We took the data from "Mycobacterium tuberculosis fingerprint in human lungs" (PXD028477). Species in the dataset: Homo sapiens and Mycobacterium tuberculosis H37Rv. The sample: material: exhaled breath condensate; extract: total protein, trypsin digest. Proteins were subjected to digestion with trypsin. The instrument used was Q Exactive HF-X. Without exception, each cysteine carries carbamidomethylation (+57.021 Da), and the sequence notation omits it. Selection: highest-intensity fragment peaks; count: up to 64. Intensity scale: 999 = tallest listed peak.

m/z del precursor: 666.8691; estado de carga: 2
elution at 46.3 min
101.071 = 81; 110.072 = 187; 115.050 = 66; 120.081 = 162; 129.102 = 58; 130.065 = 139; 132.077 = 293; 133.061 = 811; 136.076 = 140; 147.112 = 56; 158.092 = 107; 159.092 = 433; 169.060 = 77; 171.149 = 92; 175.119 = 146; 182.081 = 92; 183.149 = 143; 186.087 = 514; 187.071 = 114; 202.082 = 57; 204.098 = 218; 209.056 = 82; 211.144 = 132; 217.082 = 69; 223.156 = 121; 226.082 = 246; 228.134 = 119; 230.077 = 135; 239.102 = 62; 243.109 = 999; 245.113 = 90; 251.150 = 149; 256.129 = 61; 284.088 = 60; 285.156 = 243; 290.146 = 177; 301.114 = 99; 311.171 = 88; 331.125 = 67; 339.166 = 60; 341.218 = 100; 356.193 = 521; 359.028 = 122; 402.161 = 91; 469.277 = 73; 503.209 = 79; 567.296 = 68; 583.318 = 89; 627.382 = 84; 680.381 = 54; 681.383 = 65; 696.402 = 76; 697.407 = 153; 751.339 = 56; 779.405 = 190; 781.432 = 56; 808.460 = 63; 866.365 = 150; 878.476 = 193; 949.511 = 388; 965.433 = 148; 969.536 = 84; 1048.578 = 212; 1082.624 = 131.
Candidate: ANVVAVYQEALR
Estimated confidence: 99%
Theoretical neutral mass: 1331.7197 Da
Share of listed intensity explained: 22%
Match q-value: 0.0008
Protein match: Uncharacterized protein Rv2004c (Rv2004c, P9WLN3)
Residues: 381-392
Species: Mycobacterium tuberculosis
Precursor neutral mass: 1331.724 Da
Residues whose order the peaks leave open: A1-N2, Y7-L11
Ions assigned: 101.07 (immonium Q) | 136.08 (immonium Y) | 158.09 (a2) | 169.06 (b2-NH3) | 175.12 (y1) | 186.09 (b2) | 285.16 (b3) | 779.41 (y6) | 878.48 (y7) | 949.51 (y8) | 1048.58 (y9)